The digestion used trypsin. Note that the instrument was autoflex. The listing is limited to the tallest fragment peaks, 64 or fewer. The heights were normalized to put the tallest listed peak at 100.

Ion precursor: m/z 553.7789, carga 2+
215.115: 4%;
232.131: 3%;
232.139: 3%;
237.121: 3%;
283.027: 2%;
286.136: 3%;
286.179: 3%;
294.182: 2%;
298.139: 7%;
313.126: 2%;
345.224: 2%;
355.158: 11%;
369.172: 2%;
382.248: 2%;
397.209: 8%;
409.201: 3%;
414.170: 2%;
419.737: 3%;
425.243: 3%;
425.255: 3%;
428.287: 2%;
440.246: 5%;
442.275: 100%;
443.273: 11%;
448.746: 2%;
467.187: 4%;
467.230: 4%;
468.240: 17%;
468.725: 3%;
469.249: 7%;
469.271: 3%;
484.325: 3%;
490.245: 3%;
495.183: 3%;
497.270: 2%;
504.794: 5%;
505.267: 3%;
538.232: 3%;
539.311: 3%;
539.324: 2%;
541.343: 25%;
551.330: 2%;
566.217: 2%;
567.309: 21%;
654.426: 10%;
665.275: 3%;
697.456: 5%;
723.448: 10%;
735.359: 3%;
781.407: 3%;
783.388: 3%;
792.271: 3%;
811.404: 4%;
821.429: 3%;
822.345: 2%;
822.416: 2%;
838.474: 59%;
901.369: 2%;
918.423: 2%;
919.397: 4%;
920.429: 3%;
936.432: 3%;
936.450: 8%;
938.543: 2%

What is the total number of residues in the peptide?
Number of residues: 10.

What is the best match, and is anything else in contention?
* AVDS(+79.97)LVPIGR (99%)

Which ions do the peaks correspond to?
442.275: y4
838.474: y8-H3PO4
541.343: y5
567.309: b6-H3PO4
468.240: b5-H3PO4
355.158: b4-H3PO4
654.426: y6
723.448: y7-H3PO4
936.450: y8
504.794: p-H3PO4 2+
215.115: y2-NH3
232.139: y2
425.243: y4-NH3
469.271: y9-H3PO4 2+
468.725: y8 2+
419.737: y8-H3PO4 2+
286.136: b3
495.183: int VDS(+79.97)L
821.429: y7
345.224: y3
566.217: b5